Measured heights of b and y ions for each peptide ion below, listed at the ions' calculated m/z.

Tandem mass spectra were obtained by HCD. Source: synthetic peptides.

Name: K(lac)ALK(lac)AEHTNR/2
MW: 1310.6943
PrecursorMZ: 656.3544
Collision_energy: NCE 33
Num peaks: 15
175.12 7 y(1)
272.16 17 b(2)
289.16 3 y(2)
385.24 16 b(3)
390.21 7 y(3)
464.24 3 y(7) 2+
520.78 6 y(8) 2+
527.27 8 y(4)
556.30 3 y(9) 2+
656.31 100 y(5)
727.35 28 y(6)
927.46 19 y(7)
1023.55 2 b(8)
1040.55 22 y(8)
1111.59 9 y(9)

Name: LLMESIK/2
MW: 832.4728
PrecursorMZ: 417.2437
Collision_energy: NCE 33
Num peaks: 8
147.11 54 y(1)
227.18 23 b(2)
260.20 21 y(2)
347.23 45 y(3)
476.27 27 y(4)
487.26 5 b(4)
607.31 100 y(5)
720.40 56 y(6)

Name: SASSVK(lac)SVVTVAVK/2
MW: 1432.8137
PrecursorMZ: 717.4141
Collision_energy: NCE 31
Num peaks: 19
147.11 100 y(1)
159.08 76 b(2)
246.11 24 b(3)
317.22 18 y(3)
416.29 8 y(4)
432.21 3 b(5)
501.81 13 y(9) 2+
517.33 20 y(5)
551.35 16 y(10) 2+
616.40 18 y(6)
638.38 6 y(12) 2+
715.47 16 y(7)
719.36 1 b(7)
802.50 54 y(8)
917.49 2 b(9)
1002.62 39 y(9)
1018.54 6 b(10)
1101.69 11 y(10)
1188.72 4 y(11)

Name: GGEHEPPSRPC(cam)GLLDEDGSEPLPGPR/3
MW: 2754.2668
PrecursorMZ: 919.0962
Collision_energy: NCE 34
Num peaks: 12
175.12 18 y(1)
244.09 5 b(3)
381.15 26 b(4)
426.25 10 y(4)
510.19 36 b(5)
636.38 17 y(6)
909.48 12 y(9)
1075.02 13 y(20) 2+
1123.55 100 y(21) 2+
1153.55 13 y(11)
1188.07 11 y(22) 2+
1268.58 6 y(12)

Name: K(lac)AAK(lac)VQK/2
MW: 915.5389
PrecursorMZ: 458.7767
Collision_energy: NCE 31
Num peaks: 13
147.11 78 y(1)
272.16 63 b(2)
275.17 18 y(2)
287.68 1 y(4) 2+
321.69 3 b(5) 2+
343.20 47 b(3)
374.24 36 y(3)
543.31 16 b(4)
574.36 27 y(4)
642.38 11 b(5)
645.39 100 y(5)
716.43 66 y(6)
770.44 9 b(6)

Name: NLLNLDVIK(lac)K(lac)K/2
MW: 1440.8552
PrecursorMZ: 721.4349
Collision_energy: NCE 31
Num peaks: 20
147.11 30 y(1)
228.13 100 b(2)
341.22 52 b(3)
347.23 30 y(2)
455.26 13 b(4)
547.34 52 y(3)
548.32 11 b(9) 2+
551.33 6 y(8) 2+
568.35 6 b(5)
648.38 2 b(10) 2+
660.43 18 y(4)
683.37 4 b(6)
759.50 17 y(5)
874.52 53 y(6)
895.52 1 b(8)
987.61 35 y(7)
1101.65 65 y(8)
1214.74 33 y(9)
1295.76 1 b(10)
1327.82 1 y(10)

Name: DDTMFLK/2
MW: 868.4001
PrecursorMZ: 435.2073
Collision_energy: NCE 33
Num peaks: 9
147.11 100 y(1)
231.06 52 b(2)
260.20 79 y(2)
269.66 2 y(4) 2+
332.11 21 b(3)
407.27 79 y(3)
538.31 48 y(4)
639.35 66 y(5)
754.38 11 y(6)

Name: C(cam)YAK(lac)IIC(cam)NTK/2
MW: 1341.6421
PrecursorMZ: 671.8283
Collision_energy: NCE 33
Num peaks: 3
147.11 73 y(1)
248.16 58 y(2)
362.20 100 y(3)

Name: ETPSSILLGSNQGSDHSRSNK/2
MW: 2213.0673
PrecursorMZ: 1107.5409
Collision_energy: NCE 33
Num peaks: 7
147.11 30 y(1)
231.10 20 b(2)
261.16 39 y(2)
415.18 100 b(4)
615.30 84 b(6)
728.38 23 y(6)
728.38 23 b(7)

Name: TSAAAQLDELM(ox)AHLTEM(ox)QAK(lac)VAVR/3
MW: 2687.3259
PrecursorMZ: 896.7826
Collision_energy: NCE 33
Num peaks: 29
175.12 84 y(1)
189.09 40 b(2)
260.12 100 b(3)
274.19 14 y(2)
331.16 66 b(4)
345.22 46 y(3)
402.20 36 b(5)
444.29 28 y(4)
530.26 15 b(6)
644.41 22 y(5)
715.45 24 y(6)
735.89 14 y(12) 2+
771.41 12 y(13) 2+
843.50 21 y(7)
844.93 20 y(14) 2+
901.47 11 y(15) 2+
965.99 10 y(16) 2+
990.54 21 y(8)
1023.50 47 y(17) 2+
1080.05 52 y(18) 2+
1119.58 28 y(9)
1144.07 10 y(19) 2+
1179.59 23 y(20) 2+
1215.11 10 y(21) 2+
1220.63 68 y(10)
1250.63 9 y(22) 2+
1333.71 42 y(11)
1470.77 29 y(12)
1541.81 14 y(13)

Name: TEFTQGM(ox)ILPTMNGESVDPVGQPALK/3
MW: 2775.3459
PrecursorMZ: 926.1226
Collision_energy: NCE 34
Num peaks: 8
147.11 33 y(1)
231.10 18 b(2)
260.20 23 y(2)
428.29 100 y(4)
613.37 32 y(6)
809.49 71 y(8)
924.51 30 y(9)
1110.62 25 y(11)

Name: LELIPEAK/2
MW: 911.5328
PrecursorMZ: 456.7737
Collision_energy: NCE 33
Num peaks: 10
147.11 12 y(1)
218.15 29 y(2)
222.63 1 y(4) 2+
243.13 39 b(2)
347.19 4 y(3)
356.22 8 b(3)
444.25 100 y(4)
557.33 13 y(5)
670.41 14 y(6)
799.46 9 y(7)

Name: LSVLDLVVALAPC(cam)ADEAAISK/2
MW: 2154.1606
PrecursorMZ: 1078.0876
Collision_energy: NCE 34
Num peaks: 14
147.11 50 y(1)
201.12 28 b(2)
234.14 16 y(2)
300.19 16 b(3)
347.23 23 y(3)
413.28 8 b(4)
418.27 16 y(4)
489.30 8 y(5)
618.35 15 y(6)
1061.49 100 y(10)
1132.53 55 y(11)
1245.61 13 y(12)
1316.65 26 y(13)
1415.72 18 y(14)